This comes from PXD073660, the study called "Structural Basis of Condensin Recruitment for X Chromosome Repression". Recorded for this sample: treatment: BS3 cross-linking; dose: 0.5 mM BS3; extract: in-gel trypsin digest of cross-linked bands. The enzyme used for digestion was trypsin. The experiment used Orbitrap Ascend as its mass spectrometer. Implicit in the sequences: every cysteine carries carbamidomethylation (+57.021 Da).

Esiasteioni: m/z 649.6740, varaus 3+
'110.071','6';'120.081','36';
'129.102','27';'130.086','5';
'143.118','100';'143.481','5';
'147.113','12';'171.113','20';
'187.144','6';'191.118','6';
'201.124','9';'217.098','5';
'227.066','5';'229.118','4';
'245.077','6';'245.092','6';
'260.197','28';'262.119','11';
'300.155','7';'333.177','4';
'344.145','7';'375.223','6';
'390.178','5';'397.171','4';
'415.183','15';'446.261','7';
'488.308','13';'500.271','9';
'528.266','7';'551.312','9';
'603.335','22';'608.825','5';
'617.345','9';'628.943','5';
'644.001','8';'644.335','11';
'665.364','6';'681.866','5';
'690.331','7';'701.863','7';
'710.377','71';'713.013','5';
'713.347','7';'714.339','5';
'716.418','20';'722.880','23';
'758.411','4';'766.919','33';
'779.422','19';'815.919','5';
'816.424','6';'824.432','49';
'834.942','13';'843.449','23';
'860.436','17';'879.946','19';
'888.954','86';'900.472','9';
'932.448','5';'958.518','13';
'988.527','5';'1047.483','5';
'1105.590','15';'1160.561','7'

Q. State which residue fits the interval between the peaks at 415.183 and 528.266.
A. Difference 113.083, in line with leucine or isoleucine (L/I) (residue mass 113.084).

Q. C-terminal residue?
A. Lysine, written K.

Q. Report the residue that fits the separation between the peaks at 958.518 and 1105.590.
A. The residue matching the gap of 147.072 is phenylalanine (F), residue mass 147.068.

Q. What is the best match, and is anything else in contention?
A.
1. GIEDLGEKFNQLDLDLK	secure, 99%

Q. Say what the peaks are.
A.
F immonium	120.081
y1-H2O	129.102
y1-NH3	130.086
a2	143.118
y1	147.113
b2	171.113
internal-DL-CO	201.124
internal-ED-H2O	227.066
internal-DL	229.118
internal-ED	245.077
y2	260.197
internal-FN	262.119
b3	300.155
internal-DLD	344.145
y3	375.223
internal-FNQ	390.178
b4-H2O	397.171
b4	415.183
y4	488.308
a5	500.271
b5	528.266
y5	603.335
y10²⁺	617.345
parent-NH3³⁺	644.001
parent-NH3³⁺ isotope	644.335
y11²⁺	681.866
y12-NH3²⁺	701.863
y12²⁺	710.377
y6	716.418
y13-NH3²⁺	758.411
y13²⁺	766.919
y14-NH3²⁺	815.919
y14-NH3²⁺ isotope	816.424
y14²⁺	824.432
y15-H2O²⁺	879.946
y15²⁺	888.954
y8	958.518
y9	1105.590

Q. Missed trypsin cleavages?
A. The sequence shows 1: after K8.

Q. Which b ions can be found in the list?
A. b2, b3, b4 and b5.